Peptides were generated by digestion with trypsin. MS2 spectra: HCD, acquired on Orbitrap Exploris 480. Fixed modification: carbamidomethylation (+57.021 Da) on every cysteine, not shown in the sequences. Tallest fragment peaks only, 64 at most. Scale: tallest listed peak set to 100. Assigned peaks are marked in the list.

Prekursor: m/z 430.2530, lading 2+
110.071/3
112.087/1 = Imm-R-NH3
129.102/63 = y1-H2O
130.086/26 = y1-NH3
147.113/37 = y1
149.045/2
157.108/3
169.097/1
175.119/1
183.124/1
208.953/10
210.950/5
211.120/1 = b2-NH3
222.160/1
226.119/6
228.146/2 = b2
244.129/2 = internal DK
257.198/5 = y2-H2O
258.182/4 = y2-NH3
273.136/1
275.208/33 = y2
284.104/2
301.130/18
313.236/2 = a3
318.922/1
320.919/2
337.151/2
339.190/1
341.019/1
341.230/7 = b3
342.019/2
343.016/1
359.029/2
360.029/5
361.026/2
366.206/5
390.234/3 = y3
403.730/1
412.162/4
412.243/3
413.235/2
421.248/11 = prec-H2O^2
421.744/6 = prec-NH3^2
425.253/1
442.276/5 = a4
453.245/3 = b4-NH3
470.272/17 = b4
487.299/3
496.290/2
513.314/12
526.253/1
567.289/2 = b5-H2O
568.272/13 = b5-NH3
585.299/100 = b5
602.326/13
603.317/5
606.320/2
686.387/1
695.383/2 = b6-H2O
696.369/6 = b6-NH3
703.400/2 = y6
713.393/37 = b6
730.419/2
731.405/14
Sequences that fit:
* RALEDKK | 0.99
Mods: none
Molecular formula: C36H66N12O12
Monoisotopic mass: 858.4923 Da
Precursor error: -1.0 ppm
Bond coverage: 6 of 6
Measured neutral mass: 858.491 Da
Order not fixed by the main ion series: none